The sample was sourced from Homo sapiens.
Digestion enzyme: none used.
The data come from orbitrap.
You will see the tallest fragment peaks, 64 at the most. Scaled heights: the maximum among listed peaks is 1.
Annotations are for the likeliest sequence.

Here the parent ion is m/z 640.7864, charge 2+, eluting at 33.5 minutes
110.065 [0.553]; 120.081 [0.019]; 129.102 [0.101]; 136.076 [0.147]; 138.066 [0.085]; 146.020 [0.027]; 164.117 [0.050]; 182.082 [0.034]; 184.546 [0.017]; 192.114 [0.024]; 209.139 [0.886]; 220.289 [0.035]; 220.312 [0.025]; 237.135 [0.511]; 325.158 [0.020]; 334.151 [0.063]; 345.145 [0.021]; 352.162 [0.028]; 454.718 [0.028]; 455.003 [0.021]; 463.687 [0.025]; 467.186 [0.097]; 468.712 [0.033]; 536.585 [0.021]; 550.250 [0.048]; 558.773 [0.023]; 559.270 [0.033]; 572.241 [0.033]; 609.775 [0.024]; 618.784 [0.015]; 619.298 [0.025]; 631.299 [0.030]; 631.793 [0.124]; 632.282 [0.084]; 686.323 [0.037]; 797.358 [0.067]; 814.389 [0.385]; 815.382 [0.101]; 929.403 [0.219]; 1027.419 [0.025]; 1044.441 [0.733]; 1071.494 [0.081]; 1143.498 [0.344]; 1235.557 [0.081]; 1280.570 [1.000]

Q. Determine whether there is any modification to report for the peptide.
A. None.

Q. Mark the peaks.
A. y1 +Y 182.082 | y2 +Y 345.145 | y5 +GRQ 686.323 | y6 +Q 814.389 | y7 +D 929.403 | y8 +D 1044.441 | y9 +V 1143.498 | b2 +HV 237.135 | b3 +D 352.162 | b4 +D 467.186 | b8 2+ 468.712 | b9 2+ +Y 550.250 | y6-NH3 797.358 | y8-NH3 1027.419 | b3-H2O 334.151 | a2 209.139 | precursor-H2O 2+ 631.793 | precursor-NH3 2+ 632.282 | precursor 1280.570 | imm Y 136.076

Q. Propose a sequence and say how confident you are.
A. HVDDQGRQYY (secure, 99%)

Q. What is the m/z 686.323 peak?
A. The ion y5 accounts for m/z 686.323: the last 5 residues (GRQYY), charge 1+.

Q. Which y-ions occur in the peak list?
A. y1, y2, y5, y6, y7, y8 and y9.